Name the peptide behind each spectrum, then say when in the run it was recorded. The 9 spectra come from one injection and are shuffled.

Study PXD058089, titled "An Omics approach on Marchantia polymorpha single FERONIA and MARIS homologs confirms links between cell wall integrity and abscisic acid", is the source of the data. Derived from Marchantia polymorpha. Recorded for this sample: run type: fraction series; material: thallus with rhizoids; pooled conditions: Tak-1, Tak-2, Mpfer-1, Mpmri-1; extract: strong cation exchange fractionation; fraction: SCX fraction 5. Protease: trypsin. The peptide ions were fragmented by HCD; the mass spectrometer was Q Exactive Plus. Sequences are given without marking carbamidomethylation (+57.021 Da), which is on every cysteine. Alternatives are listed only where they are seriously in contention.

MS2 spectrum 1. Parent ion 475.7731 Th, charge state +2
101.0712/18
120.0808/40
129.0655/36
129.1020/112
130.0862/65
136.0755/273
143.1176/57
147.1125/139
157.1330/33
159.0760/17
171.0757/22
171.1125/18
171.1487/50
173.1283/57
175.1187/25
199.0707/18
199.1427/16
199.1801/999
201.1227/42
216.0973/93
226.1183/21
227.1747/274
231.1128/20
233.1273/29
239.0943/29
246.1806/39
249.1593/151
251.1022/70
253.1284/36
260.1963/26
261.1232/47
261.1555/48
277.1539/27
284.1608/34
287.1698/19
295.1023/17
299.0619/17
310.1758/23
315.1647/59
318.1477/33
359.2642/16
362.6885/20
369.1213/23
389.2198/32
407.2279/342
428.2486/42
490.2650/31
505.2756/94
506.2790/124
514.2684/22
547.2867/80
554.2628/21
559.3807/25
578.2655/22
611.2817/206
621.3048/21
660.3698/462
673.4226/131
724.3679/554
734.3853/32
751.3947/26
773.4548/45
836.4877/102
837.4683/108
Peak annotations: y1 +K (147.1125) | y2 +Y (310.1758) | y3 +P (407.2279) | y4 +M[Oxidation] (554.2628) | y5 +G (611.2817) | y6 +I (724.3679) | y6 2+ (362.6885) | b2 +LI (227.1747) | y1-H2O (129.1020) | y1-NH3 (130.0862) | y3-H2O (389.2198) | y4-CH4SO (490.2650) | y5-CH4SO (547.2867) | y6-CH4SO (660.3698) | y7-CH4SO (773.4548) | a2 (199.1801) | int IG-CO (143.1176) | int IG (171.1125) | int PY-CO (233.1273) | int PY (261.1232) | int IGM[Oxidation] (318.1477) | immonium Y (136.0755)
Shortlist:
#1 LIIGM[Oxidation]PYK 99%
Retention time: 53.7 min

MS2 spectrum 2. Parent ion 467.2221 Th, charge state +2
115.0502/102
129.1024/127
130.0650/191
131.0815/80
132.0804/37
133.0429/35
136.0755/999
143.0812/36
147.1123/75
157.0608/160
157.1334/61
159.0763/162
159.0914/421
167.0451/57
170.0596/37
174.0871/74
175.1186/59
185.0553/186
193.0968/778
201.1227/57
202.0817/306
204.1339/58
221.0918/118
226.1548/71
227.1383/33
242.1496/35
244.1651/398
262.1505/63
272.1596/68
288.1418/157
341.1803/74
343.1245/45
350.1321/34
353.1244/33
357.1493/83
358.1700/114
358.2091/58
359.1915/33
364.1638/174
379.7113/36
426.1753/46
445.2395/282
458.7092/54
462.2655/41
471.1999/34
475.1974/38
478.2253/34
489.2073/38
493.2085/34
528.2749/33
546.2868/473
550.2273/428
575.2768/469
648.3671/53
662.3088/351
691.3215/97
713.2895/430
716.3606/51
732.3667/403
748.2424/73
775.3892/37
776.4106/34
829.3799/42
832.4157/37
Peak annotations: y1 +K (147.1123) | y2 +P (244.1651) | y3 +N (358.2091) | y4 +S (445.2395) | y5 +T (546.2868) | y6 +W (732.3667) | b2 +SN (202.0817) | b4 +WT (489.2073) | y1-H2O (129.1024) | y2-H2O (226.1548) | y2-NH3 (227.1383) | y3-NH3 (341.1803) | y5-H2O (528.2749) | y6-NH3 2+ (358.1700) | y7-NH3 (829.3799) | b2-NH3 (185.0553) | b4-H2O (471.1999) | a2 (174.0871) | precursor-NH3 2+ (458.7092) | immonium W (159.0914)
Shortlist:
#1 SNWTSNPK 90%
Probably co-isolated: TGLSPSESR, 2+, precursor 467.24. Ions: b2 (159.0763) | y1 (175.1186) | y2 (262.1505) | b3 (272.1596) | b4 (359.1915) | y4 (478.2253) | y5 (575.2768) | y6 (662.3088) | y7 (775.3892) | y8 (832.4157)
Retention time: 17.3 min

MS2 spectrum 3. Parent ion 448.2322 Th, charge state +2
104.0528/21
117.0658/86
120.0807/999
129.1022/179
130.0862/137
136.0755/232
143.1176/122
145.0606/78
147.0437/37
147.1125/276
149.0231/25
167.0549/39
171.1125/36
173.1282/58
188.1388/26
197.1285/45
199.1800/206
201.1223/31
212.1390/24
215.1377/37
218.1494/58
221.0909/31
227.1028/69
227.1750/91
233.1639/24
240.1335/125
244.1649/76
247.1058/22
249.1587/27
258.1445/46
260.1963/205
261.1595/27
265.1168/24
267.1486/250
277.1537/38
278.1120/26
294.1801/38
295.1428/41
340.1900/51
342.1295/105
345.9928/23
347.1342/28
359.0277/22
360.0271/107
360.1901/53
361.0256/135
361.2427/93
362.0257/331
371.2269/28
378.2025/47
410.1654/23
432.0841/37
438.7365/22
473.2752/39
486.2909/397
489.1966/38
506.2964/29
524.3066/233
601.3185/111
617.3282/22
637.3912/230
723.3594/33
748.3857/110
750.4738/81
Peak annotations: y1 +K (147.1125) | y2 +I (260.1963) | y4 +PE (486.2909) | y5 +D (601.3185) | y6 +F (748.3857) | b2 +FF (295.1428) | b3 +D (410.1654) | y1-H2O (129.1022) | y1-NH3 (130.0862) | y3-H2O (371.2269) | a2 (267.1486) | int PE (227.1028) | int DPE (342.1295) | int FDPE (489.1966) | immonium F (120.0807)
Shortlist:
#1 FFDPEIK 98%
Retention time: 60.9 min

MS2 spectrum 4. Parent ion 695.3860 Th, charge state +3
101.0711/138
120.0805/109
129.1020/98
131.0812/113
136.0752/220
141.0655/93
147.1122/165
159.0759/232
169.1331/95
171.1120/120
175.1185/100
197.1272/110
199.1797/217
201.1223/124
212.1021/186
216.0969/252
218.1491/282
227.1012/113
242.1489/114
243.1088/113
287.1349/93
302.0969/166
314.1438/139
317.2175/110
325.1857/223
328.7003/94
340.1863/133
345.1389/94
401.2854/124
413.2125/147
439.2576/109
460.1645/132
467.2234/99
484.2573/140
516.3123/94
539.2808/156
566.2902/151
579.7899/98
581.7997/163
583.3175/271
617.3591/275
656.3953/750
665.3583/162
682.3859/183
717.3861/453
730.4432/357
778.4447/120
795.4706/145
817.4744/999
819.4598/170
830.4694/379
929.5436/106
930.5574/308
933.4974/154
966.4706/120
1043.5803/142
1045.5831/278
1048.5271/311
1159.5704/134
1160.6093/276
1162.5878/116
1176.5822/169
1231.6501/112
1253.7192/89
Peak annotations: y1 +K (147.1122) | y2 +A (218.1491) | y3 +V (317.2175) | y6 +PEL (656.3953) | y6 2+ (328.7003) | y7 +Y (819.4598) | y8 +N (933.4974) | y9 +D (1048.5271) | y10 +Q (1176.5822) | b2 +VA (171.1120) | b4 +NQ (413.2125) | b6 +AV (583.3175) | b7 +V (682.3859) | b8 +L (795.4706) | y1-H2O (129.1020) | y2-NH3 (201.1223) | y10-H2O 2+ (579.7899) | b5-NH3 (467.2234) | b6-NH3 (566.2902) | b7-NH3 (665.3583) | b8-NH3 (778.4447) | int ANQ (314.1438) | int PEL (340.1863) | immonium Q (101.0711) | immonium Y (136.0752)
Shortlist:
#1 VANQAVVLLQDNYPELVAK 99%
Probably co-isolated: ASADDLSLTDILR, 2+, precursor 695.36. Ions: b2 (159.0759) | y1 (175.1185) | b4 (345.1389) | y3 (401.2854) | b5 (460.1645) | y4 (516.3123) | y5 (617.3591) | y6 (730.4432) | y7 (817.4744) | y8 (930.5574) | y9 (1045.5831) | y10 (1160.6093) | y11 (1231.6501)
Retention time: 86.3 min

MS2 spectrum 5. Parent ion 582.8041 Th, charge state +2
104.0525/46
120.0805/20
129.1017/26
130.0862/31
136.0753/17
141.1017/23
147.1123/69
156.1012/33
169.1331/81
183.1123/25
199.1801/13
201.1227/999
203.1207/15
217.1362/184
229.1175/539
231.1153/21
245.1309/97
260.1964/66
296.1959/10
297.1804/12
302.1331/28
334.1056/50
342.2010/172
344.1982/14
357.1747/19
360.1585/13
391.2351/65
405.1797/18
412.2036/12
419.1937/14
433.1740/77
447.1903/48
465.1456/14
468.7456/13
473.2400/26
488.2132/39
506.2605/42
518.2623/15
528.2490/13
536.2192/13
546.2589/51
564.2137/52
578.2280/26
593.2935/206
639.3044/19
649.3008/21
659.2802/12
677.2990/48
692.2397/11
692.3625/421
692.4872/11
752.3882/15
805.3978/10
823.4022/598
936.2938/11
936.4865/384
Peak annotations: y1 +K (147.1123) | y2 +I (260.1964) | y3 +M (391.2351) | y4 +D (506.2605) | y5 +S (593.2935) | y6 +V (692.3625) | y7 +M (823.4022) | y7 2+ (412.2036) | y8 +I (936.4865) | y8 2+ (468.7456) | b2 +DI (229.1175) | b3 +I (342.2010) | b4 +M (473.2400) | y1-H2O (129.1017) | y1-NH3 (130.0862) | y7-H2O (805.3978) | a2 (201.1227) | int MV-CO (203.1207) | int IM-CO (217.1362) | int MV (231.1153) | int IM (245.1309) | int VSD (302.1331) | int SDM (334.1056) | int IMV (344.1982) | int DMI (360.1585) | int MVSD (433.1740) | int SDMI (447.1903) | immonium M (104.0525)
Shortlist:
#1 DIIMVSDMIK 99%
Retention time: 84.2 min

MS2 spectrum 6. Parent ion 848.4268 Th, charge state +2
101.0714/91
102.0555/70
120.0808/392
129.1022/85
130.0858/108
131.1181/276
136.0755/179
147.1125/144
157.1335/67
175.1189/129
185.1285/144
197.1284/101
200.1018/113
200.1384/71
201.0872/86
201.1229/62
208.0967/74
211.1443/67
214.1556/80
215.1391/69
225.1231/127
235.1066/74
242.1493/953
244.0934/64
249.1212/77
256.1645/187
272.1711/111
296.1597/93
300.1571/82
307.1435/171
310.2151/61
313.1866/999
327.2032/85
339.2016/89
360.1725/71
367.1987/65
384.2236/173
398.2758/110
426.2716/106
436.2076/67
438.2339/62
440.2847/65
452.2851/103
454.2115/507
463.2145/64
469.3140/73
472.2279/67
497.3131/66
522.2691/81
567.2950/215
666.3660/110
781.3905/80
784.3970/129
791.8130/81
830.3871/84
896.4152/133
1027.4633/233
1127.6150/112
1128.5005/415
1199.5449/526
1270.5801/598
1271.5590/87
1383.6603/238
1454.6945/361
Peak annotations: y1 +K (147.1125) | y2 +C (307.1435) | y3 +F (454.2115) | y4 +I (567.2950) | y5 +V (666.3660) | y6 +D (781.3905) | y7 +D (896.4152) | y8 +M (1027.4633) | y9 +T (1128.5005) | y10 +A (1199.5449) | y11 +A (1270.5801) | y12 +L (1383.6603) | y13 +A (1454.6945) | b2 +LQ (242.1493) | b3 +A (313.1866) | b4 +L (426.2716) | b5 +A (497.3131) | y1-H2O (129.1022) | y1-NH3 (130.0858) | b2-NH3 (225.1231) | b3-NH3 (296.1597) | a2 (214.1556) | a4 (398.2758) | a5 (469.3140) | int AL-CO (157.1335) | int AL (185.1285) | int QA (200.1018) | int ALA (256.1645) | int ALAA (327.2032) | int QALA (384.2236) | immonium Q (101.0714) | immonium F (120.0808)
Shortlist:
#1 LQALAATMDDVIFCK 99%
Retention time: 89.1 min

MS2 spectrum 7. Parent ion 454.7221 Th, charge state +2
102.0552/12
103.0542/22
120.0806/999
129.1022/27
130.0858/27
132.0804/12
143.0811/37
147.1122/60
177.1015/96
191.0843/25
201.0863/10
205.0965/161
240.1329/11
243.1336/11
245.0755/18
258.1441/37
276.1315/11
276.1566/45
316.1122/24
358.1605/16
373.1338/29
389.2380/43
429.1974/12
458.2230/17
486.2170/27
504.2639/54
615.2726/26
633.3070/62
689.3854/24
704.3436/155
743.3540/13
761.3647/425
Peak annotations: y1 +K (147.1122) | y2 +E (276.1566) | y3 +L (389.2380) | y4 +D (504.2639) | y5 +E (633.3070) | y6 +A (704.3436) | y7 +G (761.3647) | b2 +FG (205.0965) | b3 +A (276.1315) | y1-H2O (129.1022) | y1-NH3 (130.0858) | y2-H2O (258.1441) | y7-H2O (743.3540) | b6-H2O (615.2726) | a2 (177.1015) | int AE (201.0863) | int LE (243.1336) | int ED (245.0755) | int AED (316.1122) | int EDL (358.1605) | int GAED (373.1338) | int AEDL (429.1974) | immonium E (102.0552) | immonium F (120.0806)
Shortlist:
#1 FGAEDLEK 99%
Retention time: 44.0 min

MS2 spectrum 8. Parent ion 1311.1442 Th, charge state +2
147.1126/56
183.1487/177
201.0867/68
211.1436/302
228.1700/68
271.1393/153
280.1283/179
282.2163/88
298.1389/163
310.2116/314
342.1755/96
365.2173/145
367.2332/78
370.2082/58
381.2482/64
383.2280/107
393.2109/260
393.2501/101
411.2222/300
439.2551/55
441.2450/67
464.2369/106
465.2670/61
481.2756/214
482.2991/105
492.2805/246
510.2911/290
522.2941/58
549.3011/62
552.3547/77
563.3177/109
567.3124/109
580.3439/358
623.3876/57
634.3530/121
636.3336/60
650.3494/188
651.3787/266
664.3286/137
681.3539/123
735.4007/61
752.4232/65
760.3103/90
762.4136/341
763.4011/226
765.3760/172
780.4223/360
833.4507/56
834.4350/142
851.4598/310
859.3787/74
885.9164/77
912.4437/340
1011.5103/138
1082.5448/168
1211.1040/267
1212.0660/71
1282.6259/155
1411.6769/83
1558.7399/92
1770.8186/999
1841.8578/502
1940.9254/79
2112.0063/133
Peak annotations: y1 +K (147.1126) | y3 +FV (393.2501) | y4 +E (522.2941) | y5 +Q (650.3494) | y6 +D (765.3760) | y7 +F (912.4437) | y8 +V (1011.5103) | y9 +A (1082.5448) | y11 +AE (1282.6259) | y12 +E (1411.6769) | y13 +F (1558.7399) | y15 +PD (1770.8186) | y15 2+ (885.9164) | y16 +A (1841.8578) | y17 +V (1940.9254) | y22 2+ (1211.1040) | b2 +EA (201.0867) | b3 +P (298.1389) | b4 +L (411.2222) | b5 +V (510.2911) | b6 +G (567.3124) | b7 +N (681.3539) | b8 +V (780.4223) | b9 +A (851.4598) | y2-H2O (228.1700) | b3-H2O (280.1283) | b4-H2O (393.2109) | b5-H2O (492.2805) | b6-H2O (549.3011) | b7-NH3 (664.3286) | b8-H2O (762.4136) | b8-NH3 (763.4011) | b9-H2O (833.4507) | b9-NH3 (834.4350) | a4 (383.2280) | a5 (482.2991) | a8 (752.4232) | int PL-CO (183.1487) | int PL (211.1436) | int VGN (271.1393) | int PLV (310.2116) | int GNVA (342.1755) | int PLVG (367.2332) | int VGNV (370.2082) | int APLV (381.2482) | int PLVGN (481.2756) | int PLVGNV (580.3439)
Shortlist:
#1 EAPLVGNVAPDFEAEAVFDQEFVK 99%
Retention time: 95.9 min

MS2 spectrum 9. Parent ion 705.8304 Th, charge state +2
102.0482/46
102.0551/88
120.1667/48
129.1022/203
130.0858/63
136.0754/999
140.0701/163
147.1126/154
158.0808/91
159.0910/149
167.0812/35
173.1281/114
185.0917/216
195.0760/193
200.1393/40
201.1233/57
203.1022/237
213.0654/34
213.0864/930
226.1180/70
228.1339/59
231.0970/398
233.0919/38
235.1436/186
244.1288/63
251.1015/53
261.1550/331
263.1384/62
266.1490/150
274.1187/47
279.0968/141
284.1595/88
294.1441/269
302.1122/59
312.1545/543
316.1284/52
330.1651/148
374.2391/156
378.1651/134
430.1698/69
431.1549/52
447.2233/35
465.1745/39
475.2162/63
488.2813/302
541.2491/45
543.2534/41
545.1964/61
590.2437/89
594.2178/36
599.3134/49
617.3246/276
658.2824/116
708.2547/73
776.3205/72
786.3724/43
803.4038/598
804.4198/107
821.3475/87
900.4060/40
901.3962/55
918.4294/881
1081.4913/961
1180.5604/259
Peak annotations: y1 +K (147.1126) | y2 +N (261.1550) | y3 +L (374.2391) | y4 +N (488.2813) | y5 +E (617.3246) | y6 +W (803.4038) | y7 +D (918.4294) | y8 +Y (1081.4913) | y8 2+ (541.2491) | y9 +V (1180.5604) | b2 +ET (231.0970) | b3 +V (330.1651) | y1-H2O (129.1022) | y1-NH3 (130.0858) | y2-NH3 (244.1288) | y5-H2O (599.3134) | y6-NH3 (786.3724) | y7-NH3 (901.3962) | b2-H2O (213.0864) | b3-H2O (312.1545) | b4-H2O (475.2162) | b5-H2O (590.2437) | b6-H2O (776.3205) | a1 (102.0551) | a2 (203.1022) | int TV-CO (173.1281) | int NL-CO (200.1393) | int TV (201.1233) | int NL (228.1339) | int VY-CO (235.1436) | int YD-CO (251.1015) | int VY (263.1384) | int DW-CO (274.1187) | int YD (279.0968) | int DW (302.1122) | int WE (316.1284) | int VYD (378.1651) | int WEN (430.1698) | int DWE (431.1549) | int YDW (465.1745) | int WENL (543.2534) | int DWEN (545.1964) | int YDWE (594.2178) | immonium Y (136.0754) | immonium W (159.0910)
Shortlist:
#1 ETVYDWENLNK 99%
Retention time: 73.1 min